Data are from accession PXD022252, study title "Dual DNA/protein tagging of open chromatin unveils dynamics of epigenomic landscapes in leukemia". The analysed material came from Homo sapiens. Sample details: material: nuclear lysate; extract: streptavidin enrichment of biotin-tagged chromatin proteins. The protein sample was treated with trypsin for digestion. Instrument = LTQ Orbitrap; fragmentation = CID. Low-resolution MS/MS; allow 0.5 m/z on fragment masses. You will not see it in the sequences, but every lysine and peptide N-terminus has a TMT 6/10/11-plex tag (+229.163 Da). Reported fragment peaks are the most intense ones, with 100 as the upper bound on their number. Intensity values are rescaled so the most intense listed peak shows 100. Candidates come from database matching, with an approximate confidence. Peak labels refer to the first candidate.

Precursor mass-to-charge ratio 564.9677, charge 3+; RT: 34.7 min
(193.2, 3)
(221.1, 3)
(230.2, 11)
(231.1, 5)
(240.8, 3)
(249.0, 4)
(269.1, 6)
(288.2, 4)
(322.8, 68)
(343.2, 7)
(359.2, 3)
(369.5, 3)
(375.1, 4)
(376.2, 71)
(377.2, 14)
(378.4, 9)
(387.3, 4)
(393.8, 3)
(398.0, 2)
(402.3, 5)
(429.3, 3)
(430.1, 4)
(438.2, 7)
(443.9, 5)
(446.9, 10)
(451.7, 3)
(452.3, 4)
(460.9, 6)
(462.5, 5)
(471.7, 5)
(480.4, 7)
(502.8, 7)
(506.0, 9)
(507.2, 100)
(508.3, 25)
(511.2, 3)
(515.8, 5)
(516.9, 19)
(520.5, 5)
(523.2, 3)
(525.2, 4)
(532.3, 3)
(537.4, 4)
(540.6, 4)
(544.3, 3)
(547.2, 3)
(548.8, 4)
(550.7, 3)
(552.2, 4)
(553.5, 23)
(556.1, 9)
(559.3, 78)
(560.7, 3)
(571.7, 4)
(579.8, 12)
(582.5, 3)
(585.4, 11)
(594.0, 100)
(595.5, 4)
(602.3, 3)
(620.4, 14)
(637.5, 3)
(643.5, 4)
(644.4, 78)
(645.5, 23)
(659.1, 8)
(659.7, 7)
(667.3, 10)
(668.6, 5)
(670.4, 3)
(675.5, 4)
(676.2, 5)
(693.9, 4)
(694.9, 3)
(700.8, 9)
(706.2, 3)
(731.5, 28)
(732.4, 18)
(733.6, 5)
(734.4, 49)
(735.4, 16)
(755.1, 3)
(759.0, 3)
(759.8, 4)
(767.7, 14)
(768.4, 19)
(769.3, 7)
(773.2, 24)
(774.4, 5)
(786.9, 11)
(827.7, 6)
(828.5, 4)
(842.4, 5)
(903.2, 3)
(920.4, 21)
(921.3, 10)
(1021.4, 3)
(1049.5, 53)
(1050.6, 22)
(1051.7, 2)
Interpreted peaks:
mz,ion
322.8,y3++
343.2,b1
376.2,y1
377.2,y1 13C
507.2,y2
508.3,y2 13C
537.4,y6++
559.3,p-H2O+++
594.0,b7++
602.3,b3-H2O
620.4,b3
644.4,y3
645.5,y3 13C
667.3,y8-NH3++ or y8-H2O++
734.4,b4
735.4,b4 13C
920.4,b5
921.3,b5 13C
1049.5,b6
1050.6,b6 13C
First choice: LYNNWEHMK
How sure: high, 99%
Formula: C72[13C]8H119N17[15N]2O19S
Calculated mass: 1691.8859 Da
Bonds covered: 7 of 8
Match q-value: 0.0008
Protein: Mitochondrial import inner membrane translocase subunit Tim23 (TIMM23, O14925)
Position in protein: 193-201
Termini: one end was not made by the enzyme